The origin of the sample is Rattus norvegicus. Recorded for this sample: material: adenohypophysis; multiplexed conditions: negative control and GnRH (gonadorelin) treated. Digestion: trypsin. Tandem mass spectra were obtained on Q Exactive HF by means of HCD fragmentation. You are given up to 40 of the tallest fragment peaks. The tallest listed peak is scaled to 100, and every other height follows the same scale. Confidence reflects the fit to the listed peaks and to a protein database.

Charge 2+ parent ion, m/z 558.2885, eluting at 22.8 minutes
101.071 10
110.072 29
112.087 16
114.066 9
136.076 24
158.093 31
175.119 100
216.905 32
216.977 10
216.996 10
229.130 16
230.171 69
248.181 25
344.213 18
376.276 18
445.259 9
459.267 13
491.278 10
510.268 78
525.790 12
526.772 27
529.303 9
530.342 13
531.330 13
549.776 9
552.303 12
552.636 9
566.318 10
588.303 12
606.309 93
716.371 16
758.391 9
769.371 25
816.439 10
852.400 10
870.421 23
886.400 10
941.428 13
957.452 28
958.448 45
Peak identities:
175.119: y1
510.268: y4
344.213: b1
491.278: b2
606.309: b3
769.371: b4
870.421: b5
158.093: y1-17
229.130: y2-17
588.303: b3-18
549.776: parent-17(2+)
112.087: imm(R-17)
136.076: imm(Y)
230.171: intact tag
Proposed peptide: [+229.1629]-NFDYTAR
Confidence: 99%
Competing matches: nothing close
Chemical formula: C47[13C]4H75N12[15N]O15
Calculated monoisotopic mass: 1114.5610 Da
Precursor error: +1.3 ppm
Matched intensity: 56%
Bond coverage: 6 of 6
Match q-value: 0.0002
Neutral mass: 1114.562 Da
Order taken from the database: none